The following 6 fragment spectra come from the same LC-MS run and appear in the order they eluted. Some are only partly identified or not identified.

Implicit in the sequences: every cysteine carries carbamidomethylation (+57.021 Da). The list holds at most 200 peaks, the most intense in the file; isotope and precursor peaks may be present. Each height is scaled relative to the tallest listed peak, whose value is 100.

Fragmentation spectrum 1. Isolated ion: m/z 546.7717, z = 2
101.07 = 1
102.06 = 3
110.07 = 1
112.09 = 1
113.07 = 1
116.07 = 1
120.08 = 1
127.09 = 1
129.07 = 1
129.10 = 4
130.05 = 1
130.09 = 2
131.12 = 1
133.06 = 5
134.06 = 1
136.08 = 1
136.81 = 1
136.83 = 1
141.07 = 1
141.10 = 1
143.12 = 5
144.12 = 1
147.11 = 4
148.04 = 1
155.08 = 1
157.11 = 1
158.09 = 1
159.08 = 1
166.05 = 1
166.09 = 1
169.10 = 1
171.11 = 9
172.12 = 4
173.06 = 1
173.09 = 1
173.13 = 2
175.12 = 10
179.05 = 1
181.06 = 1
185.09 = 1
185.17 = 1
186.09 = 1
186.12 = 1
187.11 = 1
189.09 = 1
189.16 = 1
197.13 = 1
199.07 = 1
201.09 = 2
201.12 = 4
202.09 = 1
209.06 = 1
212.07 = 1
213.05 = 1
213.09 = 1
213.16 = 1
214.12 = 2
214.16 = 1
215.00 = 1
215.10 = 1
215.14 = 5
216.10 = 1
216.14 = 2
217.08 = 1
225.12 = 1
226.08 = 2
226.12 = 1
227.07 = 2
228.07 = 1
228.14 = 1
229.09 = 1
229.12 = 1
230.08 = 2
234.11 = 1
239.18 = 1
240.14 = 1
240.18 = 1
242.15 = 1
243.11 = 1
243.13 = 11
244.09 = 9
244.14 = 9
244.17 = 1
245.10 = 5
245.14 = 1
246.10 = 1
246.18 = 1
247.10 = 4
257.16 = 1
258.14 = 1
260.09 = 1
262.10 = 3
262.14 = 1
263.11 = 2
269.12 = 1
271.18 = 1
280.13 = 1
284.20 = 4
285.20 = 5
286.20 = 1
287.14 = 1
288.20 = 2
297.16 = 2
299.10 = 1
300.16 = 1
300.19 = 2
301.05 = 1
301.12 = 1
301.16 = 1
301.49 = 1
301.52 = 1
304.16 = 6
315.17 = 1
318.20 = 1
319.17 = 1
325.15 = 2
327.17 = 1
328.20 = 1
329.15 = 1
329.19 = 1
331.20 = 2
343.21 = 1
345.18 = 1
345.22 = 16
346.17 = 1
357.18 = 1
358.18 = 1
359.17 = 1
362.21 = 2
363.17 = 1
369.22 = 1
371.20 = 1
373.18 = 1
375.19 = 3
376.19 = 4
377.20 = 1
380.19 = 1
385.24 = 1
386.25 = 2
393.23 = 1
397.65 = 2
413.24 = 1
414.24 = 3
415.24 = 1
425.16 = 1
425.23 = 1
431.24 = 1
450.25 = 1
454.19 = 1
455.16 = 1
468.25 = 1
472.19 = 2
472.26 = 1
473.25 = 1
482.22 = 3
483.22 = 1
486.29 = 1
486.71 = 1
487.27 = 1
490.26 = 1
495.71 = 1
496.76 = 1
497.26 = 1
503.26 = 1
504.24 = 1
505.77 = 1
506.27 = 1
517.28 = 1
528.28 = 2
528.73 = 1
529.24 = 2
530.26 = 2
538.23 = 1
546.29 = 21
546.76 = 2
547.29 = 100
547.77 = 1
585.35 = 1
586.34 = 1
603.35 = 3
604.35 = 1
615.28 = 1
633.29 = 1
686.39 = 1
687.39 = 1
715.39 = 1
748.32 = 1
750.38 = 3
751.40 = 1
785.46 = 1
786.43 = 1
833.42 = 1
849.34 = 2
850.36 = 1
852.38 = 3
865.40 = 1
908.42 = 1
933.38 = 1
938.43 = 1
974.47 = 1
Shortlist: not identified

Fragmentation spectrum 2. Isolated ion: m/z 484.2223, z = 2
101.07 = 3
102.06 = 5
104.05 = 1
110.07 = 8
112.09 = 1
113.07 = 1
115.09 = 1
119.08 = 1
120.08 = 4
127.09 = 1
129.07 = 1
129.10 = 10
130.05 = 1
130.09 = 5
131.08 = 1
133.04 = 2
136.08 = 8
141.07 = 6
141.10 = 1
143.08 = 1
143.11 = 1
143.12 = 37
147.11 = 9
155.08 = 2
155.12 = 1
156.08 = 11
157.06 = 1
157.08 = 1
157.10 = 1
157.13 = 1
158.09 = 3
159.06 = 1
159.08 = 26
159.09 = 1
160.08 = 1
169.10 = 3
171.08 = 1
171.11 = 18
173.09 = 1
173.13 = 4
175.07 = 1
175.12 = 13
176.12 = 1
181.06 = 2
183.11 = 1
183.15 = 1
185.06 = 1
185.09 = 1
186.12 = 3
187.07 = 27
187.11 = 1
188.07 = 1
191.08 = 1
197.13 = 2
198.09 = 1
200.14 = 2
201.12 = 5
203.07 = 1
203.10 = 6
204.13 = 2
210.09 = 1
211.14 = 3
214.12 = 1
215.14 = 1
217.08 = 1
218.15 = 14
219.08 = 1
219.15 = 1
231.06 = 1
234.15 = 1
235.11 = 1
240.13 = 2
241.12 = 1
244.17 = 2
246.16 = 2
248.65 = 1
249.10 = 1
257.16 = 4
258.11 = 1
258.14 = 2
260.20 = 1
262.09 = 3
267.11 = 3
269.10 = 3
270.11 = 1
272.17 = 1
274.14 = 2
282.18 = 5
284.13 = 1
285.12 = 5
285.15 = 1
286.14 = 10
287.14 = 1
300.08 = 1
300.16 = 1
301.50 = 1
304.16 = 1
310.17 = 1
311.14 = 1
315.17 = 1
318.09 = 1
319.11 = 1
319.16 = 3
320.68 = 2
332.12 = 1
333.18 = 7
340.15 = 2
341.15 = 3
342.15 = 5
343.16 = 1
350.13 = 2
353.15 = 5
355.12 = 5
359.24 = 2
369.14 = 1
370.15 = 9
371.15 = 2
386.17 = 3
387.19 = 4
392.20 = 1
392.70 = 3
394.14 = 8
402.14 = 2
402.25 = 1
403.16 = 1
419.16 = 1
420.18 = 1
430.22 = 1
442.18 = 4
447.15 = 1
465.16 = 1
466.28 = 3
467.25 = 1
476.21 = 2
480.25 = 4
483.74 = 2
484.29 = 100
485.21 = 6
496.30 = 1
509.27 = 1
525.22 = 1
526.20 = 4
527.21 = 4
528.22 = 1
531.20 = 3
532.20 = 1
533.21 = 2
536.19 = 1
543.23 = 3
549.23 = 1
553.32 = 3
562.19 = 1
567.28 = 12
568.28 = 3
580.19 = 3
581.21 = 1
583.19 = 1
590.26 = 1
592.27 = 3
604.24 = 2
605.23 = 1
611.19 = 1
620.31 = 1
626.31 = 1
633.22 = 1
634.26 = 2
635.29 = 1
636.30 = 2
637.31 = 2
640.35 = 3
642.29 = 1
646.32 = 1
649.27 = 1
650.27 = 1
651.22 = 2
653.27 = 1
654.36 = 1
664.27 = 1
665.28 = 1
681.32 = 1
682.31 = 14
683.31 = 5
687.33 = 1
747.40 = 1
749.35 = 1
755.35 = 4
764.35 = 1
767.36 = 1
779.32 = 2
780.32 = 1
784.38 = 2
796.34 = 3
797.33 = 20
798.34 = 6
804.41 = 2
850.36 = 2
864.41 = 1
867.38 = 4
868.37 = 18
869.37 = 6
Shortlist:
  AVDSDFDAK: 0.85
  something unlisted: 0.15
Precursor mass error: +0.6 ppm
Assignments:
* 120.08 = F immonium
* 129.10 = y1-H2O
* 130.09 = y1-NH3
* 143.12 = a2
* 147.11 = y1
* 171.11 = b2
* 200.14 = y2-H2O
* 201.12 = y2-NH3
* 218.15 = y2
* 219.15 = y2 iso1
* 258.14 = a3
* 286.14 = b3
* 287.14 = b3 iso1
* 300.08 = int DSD-H2O
* 315.17 = y3-H2O
* 318.09 = int DSD
* 332.12 = int SDF-H2O
* 333.18 = y3
* 350.13 = int SDF
* 465.16 = int DSDF
* 480.25 = y4
* 665.28 = y6-NH3
* 682.31 = y6
* 683.31 = y6 iso1
* 779.32 = y7-H2O
* 780.32 = y7-H2O iso1
* 797.33 = y7
* 798.34 = y7 iso1

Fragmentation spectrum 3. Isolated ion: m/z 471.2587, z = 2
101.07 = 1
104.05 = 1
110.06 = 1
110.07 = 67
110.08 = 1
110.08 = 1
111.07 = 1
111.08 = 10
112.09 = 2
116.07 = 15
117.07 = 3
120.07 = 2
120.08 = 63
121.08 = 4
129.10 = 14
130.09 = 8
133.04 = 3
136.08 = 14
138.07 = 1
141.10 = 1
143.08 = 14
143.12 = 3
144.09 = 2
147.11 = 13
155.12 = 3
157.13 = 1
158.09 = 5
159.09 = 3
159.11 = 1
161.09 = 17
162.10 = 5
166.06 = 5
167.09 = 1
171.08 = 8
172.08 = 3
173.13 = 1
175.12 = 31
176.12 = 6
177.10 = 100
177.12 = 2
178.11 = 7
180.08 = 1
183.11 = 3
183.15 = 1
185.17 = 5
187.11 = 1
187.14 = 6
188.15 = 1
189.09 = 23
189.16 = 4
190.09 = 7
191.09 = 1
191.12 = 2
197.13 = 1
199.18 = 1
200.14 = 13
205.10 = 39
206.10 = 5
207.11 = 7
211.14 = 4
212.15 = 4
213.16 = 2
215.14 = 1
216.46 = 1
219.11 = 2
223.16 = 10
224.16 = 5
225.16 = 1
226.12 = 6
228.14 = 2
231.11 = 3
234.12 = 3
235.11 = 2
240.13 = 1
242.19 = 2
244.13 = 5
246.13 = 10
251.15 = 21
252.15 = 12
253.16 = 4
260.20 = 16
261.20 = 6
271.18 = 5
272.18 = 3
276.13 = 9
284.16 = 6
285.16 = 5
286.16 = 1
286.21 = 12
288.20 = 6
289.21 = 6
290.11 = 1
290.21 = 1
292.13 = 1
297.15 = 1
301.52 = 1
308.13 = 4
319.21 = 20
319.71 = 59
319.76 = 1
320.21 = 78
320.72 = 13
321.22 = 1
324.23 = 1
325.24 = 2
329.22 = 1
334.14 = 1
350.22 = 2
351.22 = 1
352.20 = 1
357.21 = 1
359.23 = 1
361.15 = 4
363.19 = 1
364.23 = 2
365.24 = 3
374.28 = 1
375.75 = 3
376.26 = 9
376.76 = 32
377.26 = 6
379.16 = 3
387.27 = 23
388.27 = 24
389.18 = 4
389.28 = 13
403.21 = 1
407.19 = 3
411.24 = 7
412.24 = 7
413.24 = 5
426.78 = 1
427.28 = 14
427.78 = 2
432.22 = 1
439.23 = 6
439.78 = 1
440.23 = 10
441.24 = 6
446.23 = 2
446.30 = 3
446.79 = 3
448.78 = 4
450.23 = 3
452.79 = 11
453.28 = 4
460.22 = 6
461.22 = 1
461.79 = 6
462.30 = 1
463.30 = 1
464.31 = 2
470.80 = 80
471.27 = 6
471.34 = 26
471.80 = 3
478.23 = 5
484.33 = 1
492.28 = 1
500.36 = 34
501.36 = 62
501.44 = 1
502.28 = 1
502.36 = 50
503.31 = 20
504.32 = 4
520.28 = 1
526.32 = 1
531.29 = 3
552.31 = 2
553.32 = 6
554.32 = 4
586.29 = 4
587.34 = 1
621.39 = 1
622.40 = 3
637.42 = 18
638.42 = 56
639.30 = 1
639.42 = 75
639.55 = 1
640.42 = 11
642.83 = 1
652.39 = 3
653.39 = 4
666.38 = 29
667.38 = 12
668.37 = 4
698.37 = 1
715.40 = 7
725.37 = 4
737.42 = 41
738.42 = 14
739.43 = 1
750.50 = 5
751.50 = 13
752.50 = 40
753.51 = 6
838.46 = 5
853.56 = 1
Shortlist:
  GFAYGSVIK: 0.85
  something unlisted: 0.15
Precursor mass error: +1.1 ppm
Protein match: DNA-directed RNA polymerase subunit beta (POLR1B, A0A8V0Z9Q2)
Assignments:
* 120.08 = F immonium
* 121.08 = F immonium iso1
* 129.10 = y1-H2O
* 130.09 = y1-NH3
* 136.08 = Y immonium
* 147.11 = y1
* 177.10 = a2
* 178.11 = a2 iso1
* 205.10 = b2
* 206.10 = b2 iso1
* 215.14 = y4-NH3²⁺
* 226.12 = int GSV-H2O
* 242.19 = y2-H2O
* 244.13 = int GSV
* 260.20 = y2
* 261.20 = y2 iso1
* 276.13 = b3
* 290.11 = int YGS-H2O
* 292.13 = int AYG
* 308.13 = int YGS
* 357.21 = int GSVI
* 379.16 = int AYGS
* 407.19 = int YGSV
* 446.30 = y4
* 666.38 = y6
* 667.38 = y6 iso1
* 737.42 = y7
* 738.42 = y7 iso1
* 739.43 = y7 iso2

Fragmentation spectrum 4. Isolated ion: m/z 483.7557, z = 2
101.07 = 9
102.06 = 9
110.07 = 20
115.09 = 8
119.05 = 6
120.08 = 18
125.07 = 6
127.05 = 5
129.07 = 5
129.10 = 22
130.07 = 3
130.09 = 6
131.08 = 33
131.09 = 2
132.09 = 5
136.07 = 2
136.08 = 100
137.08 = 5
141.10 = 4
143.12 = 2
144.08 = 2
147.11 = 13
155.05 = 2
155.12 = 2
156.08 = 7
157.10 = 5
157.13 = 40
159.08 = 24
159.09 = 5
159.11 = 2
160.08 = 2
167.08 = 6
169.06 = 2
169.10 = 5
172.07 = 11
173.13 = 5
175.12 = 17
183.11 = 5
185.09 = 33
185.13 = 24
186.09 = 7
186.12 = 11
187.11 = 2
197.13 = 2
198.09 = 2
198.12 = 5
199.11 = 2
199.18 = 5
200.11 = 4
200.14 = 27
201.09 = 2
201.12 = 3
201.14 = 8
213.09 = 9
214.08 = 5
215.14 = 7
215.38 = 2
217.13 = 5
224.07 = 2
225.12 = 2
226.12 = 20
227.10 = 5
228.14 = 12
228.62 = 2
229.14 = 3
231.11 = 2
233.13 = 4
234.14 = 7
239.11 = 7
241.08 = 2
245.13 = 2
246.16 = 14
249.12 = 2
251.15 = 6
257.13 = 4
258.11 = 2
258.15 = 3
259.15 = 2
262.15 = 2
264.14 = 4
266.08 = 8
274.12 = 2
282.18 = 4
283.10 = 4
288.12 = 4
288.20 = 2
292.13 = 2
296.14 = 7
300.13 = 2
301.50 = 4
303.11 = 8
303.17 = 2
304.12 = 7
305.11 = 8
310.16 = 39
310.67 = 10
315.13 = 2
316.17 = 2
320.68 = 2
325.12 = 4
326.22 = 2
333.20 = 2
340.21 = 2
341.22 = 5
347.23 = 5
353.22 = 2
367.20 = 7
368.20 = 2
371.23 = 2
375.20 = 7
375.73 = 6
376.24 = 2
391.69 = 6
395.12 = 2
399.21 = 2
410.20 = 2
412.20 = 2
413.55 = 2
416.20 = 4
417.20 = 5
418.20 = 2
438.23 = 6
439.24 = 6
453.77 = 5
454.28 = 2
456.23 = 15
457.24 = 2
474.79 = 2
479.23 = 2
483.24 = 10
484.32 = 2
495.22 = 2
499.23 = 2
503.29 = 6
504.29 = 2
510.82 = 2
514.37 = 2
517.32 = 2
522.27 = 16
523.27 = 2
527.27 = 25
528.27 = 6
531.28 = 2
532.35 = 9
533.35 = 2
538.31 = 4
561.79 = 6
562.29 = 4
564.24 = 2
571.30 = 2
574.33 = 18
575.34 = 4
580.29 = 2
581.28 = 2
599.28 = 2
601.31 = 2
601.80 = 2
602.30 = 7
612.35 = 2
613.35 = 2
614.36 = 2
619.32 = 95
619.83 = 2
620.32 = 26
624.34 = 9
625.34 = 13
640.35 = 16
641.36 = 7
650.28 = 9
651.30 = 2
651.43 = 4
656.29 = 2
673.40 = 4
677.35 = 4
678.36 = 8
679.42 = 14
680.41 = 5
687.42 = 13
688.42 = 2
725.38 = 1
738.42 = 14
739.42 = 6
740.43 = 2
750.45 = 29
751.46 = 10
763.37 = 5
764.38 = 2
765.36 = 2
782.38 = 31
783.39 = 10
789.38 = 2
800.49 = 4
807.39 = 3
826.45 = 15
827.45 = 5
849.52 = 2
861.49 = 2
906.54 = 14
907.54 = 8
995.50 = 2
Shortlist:
  ALYPFEAR: 0.90
Precursor mass error: -0.2 ppm
Assignments:
* 102.06 = E immonium
* 120.08 = F immonium
* 136.08 = Y immonium
* 137.08 = Y immonium iso1
* 157.13 = a2
* 175.12 = y1
* 185.13 = b2
* 246.16 = y2
* 310.16 = y5²⁺
* 310.67 = y5²⁺ iso1
* 375.20 = y3
* 391.69 = y6²⁺
* 439.24 = y7-H2O²⁺
* 522.27 = y4
* 523.27 = y4 iso1
* 601.31 = y5-H2O
* 619.32 = y5
* 620.32 = y5 iso1
* 765.36 = y6-NH3
* 782.38 = y6
* 783.39 = y6 iso1

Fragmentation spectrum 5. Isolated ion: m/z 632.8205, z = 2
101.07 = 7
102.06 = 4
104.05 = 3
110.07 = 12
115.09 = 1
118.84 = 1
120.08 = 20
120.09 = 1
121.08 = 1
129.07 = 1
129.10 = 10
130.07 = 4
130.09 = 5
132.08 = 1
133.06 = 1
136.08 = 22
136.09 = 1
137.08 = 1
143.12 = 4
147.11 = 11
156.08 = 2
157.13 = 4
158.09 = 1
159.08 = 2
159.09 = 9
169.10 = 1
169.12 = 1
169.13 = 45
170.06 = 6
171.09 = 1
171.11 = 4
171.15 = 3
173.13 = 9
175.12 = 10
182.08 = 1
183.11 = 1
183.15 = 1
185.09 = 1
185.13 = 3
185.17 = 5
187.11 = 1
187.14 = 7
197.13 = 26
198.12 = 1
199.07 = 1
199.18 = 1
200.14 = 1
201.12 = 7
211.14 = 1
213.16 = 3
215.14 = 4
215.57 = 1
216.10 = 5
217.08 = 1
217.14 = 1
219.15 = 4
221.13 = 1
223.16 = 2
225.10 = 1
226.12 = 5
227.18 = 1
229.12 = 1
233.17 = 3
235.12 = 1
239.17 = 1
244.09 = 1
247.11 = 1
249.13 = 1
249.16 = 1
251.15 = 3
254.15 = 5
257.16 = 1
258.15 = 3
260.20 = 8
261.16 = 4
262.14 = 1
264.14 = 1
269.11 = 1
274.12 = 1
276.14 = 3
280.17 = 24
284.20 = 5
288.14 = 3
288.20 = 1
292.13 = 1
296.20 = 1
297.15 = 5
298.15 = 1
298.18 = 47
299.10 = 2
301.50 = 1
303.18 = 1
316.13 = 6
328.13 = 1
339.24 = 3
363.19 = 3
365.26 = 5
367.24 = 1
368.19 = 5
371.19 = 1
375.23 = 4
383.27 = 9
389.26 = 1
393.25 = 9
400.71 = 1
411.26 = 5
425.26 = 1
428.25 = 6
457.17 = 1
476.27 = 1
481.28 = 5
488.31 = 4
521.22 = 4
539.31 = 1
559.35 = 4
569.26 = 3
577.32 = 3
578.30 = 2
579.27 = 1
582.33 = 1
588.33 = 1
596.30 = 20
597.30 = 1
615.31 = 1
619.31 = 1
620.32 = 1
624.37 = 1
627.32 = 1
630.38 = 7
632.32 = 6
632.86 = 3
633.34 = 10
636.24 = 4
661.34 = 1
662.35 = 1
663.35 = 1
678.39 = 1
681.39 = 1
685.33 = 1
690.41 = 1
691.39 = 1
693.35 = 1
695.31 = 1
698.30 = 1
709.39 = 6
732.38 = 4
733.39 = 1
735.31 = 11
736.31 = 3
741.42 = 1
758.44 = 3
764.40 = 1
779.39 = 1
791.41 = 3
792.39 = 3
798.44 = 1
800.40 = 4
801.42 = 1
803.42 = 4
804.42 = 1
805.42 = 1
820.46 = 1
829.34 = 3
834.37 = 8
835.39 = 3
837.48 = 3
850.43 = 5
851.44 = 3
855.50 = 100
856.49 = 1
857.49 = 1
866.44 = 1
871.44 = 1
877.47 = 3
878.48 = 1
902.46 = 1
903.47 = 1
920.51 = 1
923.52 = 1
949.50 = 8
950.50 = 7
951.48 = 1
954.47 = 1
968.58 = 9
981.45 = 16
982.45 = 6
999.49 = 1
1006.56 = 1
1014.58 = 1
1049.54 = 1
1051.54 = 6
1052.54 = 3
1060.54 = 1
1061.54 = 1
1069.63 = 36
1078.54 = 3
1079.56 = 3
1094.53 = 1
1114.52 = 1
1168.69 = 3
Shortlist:
  WEVCLTLSEK: 0.70
  something unlisted: 0.30
Assignments:
* 102.06 = E immonium
* 129.10 = y1-H2O
* 130.09 = y1-NH3
* 147.11 = y1
* 159.09 = W immonium
* 258.15 = y2-H2O
* 288.14 = a2
* 316.13 = b2
* 363.19 = y3
* 476.27 = y4
* 577.32 = y5
* 690.41 = y6
* 850.43 = y7
* 851.44 = y7 iso1
* 949.50 = y8
* 950.50 = y8 iso1
* 1060.54 = y9-H2O
* 1061.54 = y9-H2O iso1
* 1078.54 = y9

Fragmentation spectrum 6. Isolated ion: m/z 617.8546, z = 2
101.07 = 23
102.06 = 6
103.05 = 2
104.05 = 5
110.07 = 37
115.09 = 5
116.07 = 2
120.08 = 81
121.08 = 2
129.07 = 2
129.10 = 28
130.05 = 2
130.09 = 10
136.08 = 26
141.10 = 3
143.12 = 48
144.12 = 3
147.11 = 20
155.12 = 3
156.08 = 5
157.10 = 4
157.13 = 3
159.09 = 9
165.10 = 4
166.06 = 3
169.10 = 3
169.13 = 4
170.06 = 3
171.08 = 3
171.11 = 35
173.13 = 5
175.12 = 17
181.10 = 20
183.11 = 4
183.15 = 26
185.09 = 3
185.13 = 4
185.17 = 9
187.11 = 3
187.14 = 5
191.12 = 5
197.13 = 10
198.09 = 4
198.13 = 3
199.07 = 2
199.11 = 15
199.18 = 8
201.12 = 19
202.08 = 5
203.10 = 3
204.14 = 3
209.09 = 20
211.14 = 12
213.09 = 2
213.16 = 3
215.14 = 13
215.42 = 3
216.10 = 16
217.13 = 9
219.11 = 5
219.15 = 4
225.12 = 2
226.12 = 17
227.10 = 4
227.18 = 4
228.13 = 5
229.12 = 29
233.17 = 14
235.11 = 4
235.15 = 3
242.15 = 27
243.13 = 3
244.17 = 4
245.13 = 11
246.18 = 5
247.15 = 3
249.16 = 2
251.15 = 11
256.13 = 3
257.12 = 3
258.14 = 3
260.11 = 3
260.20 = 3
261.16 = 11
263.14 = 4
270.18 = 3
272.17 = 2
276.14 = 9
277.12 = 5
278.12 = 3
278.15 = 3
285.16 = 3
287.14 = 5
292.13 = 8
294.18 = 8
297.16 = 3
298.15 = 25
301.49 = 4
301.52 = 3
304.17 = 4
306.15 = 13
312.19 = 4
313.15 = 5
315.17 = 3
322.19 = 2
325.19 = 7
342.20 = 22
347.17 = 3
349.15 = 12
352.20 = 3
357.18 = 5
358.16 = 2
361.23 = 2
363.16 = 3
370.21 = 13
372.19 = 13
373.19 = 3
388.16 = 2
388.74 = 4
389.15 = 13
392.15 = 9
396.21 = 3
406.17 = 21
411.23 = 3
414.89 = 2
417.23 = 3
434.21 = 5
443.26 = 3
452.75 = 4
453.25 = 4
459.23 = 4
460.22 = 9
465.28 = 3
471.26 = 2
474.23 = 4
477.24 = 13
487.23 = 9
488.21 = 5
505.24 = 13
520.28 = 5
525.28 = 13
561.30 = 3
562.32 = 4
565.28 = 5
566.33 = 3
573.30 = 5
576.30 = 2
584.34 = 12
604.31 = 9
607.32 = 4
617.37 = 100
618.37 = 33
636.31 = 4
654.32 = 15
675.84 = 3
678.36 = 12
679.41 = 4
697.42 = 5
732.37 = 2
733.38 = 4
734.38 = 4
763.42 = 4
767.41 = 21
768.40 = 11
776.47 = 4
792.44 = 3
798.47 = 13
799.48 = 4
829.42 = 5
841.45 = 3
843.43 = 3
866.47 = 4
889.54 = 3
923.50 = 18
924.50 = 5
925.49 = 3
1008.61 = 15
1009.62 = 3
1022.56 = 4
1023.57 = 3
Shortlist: unassigned

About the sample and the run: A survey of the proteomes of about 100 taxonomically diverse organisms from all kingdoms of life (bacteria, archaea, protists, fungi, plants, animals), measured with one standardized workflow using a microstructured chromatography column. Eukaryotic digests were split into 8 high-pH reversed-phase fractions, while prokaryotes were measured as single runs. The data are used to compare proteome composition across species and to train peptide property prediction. The sample: organism: Gallus gallus; fraction: high-pH fraction 7. Peptides were generated by digestion with trypsin. Note that the data were acquired on Q Exactive with HCD fragmentation.